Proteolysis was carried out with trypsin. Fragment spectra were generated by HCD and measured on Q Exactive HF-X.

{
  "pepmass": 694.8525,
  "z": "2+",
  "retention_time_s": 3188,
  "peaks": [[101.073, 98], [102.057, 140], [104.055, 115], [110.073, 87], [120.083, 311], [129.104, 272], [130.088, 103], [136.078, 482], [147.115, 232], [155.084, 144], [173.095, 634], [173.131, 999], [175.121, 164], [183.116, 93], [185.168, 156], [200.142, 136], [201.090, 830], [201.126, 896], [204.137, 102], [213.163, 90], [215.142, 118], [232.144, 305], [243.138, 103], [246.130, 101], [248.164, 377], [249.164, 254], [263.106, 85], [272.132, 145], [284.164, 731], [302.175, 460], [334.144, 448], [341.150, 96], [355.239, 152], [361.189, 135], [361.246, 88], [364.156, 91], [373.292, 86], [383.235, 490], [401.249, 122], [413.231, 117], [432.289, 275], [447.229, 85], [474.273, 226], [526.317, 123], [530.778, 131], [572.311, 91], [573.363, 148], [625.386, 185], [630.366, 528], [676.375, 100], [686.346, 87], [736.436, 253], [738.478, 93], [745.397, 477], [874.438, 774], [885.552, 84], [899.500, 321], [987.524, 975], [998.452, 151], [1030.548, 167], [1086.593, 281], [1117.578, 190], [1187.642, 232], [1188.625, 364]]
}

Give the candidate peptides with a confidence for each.
  AEASMYYAELLK	almost certain, 99%

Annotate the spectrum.
102.06 (immonium E), 104.06 (immonium M), 129.10 (y1-H2O+), 130.09 (y1-NH3+), 136.08 (immonium Y), 147.12 (y1+), 173.10 (a2+), 201.09 (b2+), 272.13 (b3+), 341.15 (b4-H2O+), 364.16 (int(YAE)), 373.29 (y3+), 573.36 (y5+), 686.35 (precursor-NH3++), 736.44 (y6+), 899.50 (y7+), 1030.55 (y8+), 1117.58 (y9+), 1188.63 (y10+)
Likely also present: SLTVLEDGVLEGR/2 at m/z 694.39, with 175.12 (y1+), 201.13 (b2+), 232.14 (y2+), 302.18 (b3+), 361.19 (y3+), 401.25 (b4+), 474.27 (y4+), 630.37 (y6+), 745.40 (y7+), 874.44 (y8+), 987.52 (y9+), 1086.59 (y10+), 1187.64 (y11+)